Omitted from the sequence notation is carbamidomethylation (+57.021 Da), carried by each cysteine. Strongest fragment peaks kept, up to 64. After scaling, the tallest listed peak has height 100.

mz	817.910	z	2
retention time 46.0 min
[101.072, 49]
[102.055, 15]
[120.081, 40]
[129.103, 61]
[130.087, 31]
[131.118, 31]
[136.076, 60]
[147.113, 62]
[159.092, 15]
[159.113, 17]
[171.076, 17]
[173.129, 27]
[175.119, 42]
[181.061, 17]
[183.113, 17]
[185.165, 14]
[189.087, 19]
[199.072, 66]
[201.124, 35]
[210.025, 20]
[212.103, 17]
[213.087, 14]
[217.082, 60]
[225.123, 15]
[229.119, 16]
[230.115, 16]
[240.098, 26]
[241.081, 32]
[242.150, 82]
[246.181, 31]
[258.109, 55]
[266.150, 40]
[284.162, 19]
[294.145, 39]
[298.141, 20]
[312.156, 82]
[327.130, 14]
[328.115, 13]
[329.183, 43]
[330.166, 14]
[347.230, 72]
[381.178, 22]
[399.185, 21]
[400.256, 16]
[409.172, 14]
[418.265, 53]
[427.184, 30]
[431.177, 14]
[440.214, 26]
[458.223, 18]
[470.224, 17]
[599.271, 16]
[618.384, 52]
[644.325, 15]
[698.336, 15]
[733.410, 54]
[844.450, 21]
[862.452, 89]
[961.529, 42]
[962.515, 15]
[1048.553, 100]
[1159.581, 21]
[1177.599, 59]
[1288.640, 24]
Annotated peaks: 147.11 is y1; 246.18 is y2; 347.23 is y3; 418.27 is y4; 618.38 is y6; 733.41 is y7; 862.45 is y8; 961.53 is y9; 1048.55 is y10; 1177.60 is y11; 217.08 is b2; 330.17 is b3; 458.22 is b4; 129.10 is y1-H2O; 130.09 is y1-NH3; 400.26 is y4-H2O; 844.45 is y8-H2O; 1159.58 is y11-H2O; 644.33 is y12-H2O++; 199.07 is b2-H2O; 312.16 is b3-H2O; 440.21 is b4-H2O; 102.06 is a1; 189.09 is a2; 173.13 is internal SL-CO; 183.11 is internal SL-H2O; 201.12 is internal SL; 229.12 is internal VE; 230.12 is internal QE-CO; 240.10 is internal QE-H2O; 242.15 is internal LQ; 258.11 is internal QE; 329.18 is internal SLQ; 431.18 is internal SVED; 101.07 is immonium Q
Leading candidate: ESLQESVEDSLATVK - secure
Modified residues: none; Molecular formula: C68H115N17O29; Calculated monoisotopic mass: 1633.8047 Da; Intensity explained: 68%; Cleavages seen: 12 of 14; Source protein: IQ motif and ubiquitin-like domain-containing protein (IQUB, Q8NA54); Protein positions: 120-134; Protein's organism: Homo sapiens; Observed mass: 1633.805 Da; Stretches of unproven order: E1-S2, S10-L11

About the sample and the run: Sample from Homo sapiens. Sample conditions: material: ejaculated spermatozoa. The protease used was trypsin. Fragmentation was done with HCD.